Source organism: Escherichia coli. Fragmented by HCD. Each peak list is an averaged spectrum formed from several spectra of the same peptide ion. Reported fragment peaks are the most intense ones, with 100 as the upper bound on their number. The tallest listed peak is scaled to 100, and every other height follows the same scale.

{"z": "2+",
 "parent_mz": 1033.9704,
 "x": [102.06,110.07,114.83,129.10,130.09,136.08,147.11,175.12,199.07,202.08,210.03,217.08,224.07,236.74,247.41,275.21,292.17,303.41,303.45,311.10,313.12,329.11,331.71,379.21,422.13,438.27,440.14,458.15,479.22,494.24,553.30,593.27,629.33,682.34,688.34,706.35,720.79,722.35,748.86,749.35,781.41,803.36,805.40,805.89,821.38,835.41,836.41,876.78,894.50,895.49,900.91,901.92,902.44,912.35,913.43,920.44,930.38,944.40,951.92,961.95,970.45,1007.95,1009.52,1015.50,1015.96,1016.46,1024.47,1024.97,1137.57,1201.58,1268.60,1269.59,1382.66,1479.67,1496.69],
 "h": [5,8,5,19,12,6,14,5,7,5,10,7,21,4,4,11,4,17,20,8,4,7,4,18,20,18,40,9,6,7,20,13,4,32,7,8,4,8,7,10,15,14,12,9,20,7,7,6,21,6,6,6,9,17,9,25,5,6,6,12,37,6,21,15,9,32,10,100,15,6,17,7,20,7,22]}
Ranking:
1) Q[Gln->pyro-Glu]NSELNNM[Oxidation]QDLVEDYKK (prob. 99%)
Theoretical neutral mass: 2065.9262 Da
Matched intensity: 35%
Order not shown by the fragments: Q1-S3, E4-M8
Peak annotations: 102.06: imm. E, 129.10: y1-H2O, 130.09: y1-NH3, 136.08: imm. Y, 147.11: y1, 275.21: y2, 313.12: b3, 438.27: y3, 553.30: y4, 682.34: y5, 781.41: y6, 894.50: y7, 895.49: y7 iso1, 912.35: b8-H2O, 930.38: b8, 951.92: b16-H2O++, 1009.52: y8, 1024.97: parent-H2O++, 1137.57: y9